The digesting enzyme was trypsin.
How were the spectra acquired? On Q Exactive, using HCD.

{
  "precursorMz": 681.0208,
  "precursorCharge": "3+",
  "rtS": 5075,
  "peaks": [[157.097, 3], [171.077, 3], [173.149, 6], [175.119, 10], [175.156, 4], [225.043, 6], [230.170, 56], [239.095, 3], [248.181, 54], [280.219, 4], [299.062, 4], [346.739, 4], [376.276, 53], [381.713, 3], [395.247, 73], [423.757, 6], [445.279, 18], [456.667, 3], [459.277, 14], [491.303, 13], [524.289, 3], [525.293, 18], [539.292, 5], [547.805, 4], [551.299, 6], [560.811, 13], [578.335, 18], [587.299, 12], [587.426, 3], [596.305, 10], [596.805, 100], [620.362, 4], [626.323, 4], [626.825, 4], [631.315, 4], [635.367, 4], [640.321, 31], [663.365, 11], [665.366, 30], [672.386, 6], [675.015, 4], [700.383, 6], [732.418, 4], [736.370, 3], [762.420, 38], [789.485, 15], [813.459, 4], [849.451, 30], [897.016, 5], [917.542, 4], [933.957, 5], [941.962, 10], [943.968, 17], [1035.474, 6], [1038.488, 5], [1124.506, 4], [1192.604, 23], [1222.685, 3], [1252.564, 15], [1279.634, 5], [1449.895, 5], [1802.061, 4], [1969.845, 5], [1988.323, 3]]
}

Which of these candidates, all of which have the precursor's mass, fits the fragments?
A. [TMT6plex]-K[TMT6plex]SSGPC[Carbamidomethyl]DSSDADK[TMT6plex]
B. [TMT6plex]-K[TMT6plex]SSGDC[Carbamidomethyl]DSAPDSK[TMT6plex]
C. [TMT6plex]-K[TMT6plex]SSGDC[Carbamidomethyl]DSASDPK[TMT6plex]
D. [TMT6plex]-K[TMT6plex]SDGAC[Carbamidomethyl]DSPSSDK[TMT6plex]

D.

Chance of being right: 0.99
Fragment matches: y1 376.28, y2 491.30, y3 578.34, y4 665.37, y5 762.42, y5^2 381.71, y6 849.45, y8 1124.51, y10 1252.56, b1 587.43, b3 789.49, b3^2 395.25, b4^2 423.76, b5 917.54, b5^2 459.28, b6^2 539.29, b7 1192.60, b7^2 596.81, b8 1279.63, b8^2 640.32, b8-18^2 631.32, parent-18^3 675.02, tag ion 230.17